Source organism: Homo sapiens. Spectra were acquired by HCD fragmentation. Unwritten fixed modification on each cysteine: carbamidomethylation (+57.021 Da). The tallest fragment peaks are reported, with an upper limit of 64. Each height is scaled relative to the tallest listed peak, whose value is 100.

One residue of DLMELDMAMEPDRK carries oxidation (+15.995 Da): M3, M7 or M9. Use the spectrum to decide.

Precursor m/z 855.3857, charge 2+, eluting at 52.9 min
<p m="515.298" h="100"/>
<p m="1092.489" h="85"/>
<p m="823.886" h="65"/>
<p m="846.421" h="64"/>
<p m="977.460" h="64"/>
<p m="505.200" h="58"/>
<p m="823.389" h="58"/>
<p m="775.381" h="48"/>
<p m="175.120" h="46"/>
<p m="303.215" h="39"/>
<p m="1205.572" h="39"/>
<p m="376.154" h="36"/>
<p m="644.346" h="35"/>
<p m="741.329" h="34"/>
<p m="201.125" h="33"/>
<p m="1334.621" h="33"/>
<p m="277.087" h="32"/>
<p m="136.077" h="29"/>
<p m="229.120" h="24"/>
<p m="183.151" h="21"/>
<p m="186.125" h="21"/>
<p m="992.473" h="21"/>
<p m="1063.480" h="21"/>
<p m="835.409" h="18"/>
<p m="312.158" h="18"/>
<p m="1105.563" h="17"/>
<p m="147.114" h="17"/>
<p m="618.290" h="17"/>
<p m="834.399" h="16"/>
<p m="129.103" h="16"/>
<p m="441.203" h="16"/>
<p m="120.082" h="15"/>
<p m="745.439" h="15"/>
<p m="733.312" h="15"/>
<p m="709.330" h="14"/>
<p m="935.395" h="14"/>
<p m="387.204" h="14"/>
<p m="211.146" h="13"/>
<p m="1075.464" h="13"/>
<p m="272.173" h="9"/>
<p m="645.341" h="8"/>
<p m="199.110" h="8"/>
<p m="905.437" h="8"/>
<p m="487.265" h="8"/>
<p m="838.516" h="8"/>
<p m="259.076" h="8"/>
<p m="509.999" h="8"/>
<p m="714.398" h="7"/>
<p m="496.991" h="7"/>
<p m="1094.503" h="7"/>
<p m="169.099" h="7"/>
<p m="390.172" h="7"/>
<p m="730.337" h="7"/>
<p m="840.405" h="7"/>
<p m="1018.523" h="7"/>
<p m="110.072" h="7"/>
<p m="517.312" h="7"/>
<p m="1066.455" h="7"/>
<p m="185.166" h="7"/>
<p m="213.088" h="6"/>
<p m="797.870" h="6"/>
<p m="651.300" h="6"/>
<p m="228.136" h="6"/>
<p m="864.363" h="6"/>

Supporting ion data: b4 at 505.200, y8 at 977.460 and y9 at 1092.489. Fit: M3, not M7. y7 at 846.421, y8 at 977.460 and y9 at 1092.489 can be explained by M3 but not by M9. The site of modification is M3; the peptide is DLM[+15.9949]ELDMAMEPDRK.

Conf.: 0.99
Labelled peaks:
ion	m/z
y4	515.298
y9	1092.489
prec-CH4SO++ iso1	823.886
y7	846.421
y8	977.460
b4	505.200
prec-CH4SO++	823.389
y6	775.381
y2	303.215
y10	1205.572
b3	376.154
y5	644.346
y12++	741.329
a2	201.125
y11	1334.621
int(M[+15.9949]E)	277.087
b2	229.120
b3-CH4SO	312.158
y1	147.114
b5	618.290
y1-H2O	129.103
b4-CH4SO	441.203
b6	733.312
y12-CH4SO++	709.330
b8	935.395
y9-NH3	1075.464
int(M[+15.9949]E-H2O)	259.076
int(LM[+15.9949]E)	390.172
int(PD)	213.088
y13++	797.870
b7	864.363